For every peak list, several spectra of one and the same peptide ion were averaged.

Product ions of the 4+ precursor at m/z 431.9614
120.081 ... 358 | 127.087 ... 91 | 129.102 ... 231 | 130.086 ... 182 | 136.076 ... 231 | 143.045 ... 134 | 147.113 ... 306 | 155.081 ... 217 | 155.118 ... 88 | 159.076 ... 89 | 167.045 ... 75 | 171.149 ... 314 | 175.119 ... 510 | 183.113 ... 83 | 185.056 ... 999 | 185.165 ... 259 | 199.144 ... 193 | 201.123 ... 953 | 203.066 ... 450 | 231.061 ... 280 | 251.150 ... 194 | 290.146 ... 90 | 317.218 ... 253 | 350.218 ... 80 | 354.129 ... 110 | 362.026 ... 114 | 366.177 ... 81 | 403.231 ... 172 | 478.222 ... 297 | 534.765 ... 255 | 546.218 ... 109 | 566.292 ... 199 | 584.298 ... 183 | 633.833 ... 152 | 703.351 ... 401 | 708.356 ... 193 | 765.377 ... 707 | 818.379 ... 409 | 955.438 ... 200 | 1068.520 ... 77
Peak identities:
| m/z | ion |
|---|---|
| 175.119 | y1 +R |
| 290.146 | y2 +D |
| 403.231 | y3 +L |
| 566.292 | y4 +Y |
| 703.351 | y5 +H |
| 818.379 | y6 +D |
| 955.438 | y7 +H |
| 478.222 | y7++ |
| 1068.520 | y8 +L |
| 534.765 | y8++ |
| 584.298 | y9++ +V |
| 633.833 | y10++ +V |
| 231.061 | b2 +DD |
| 203.066 | a2 |
| 350.218 | internal-VLH |
| 366.177 | internal-LHD |
| 136.076 | imm Y |
Proposed peptide: DDN(+0.98)LVVLHDHYLDR
Probability: 0.99
Alternative assignments: none close
PTMs: deamidation on N3 | Calculated mass: 1723.8166 Da

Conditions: Material from Escherichia coli was analysed. Frag. method: HCD.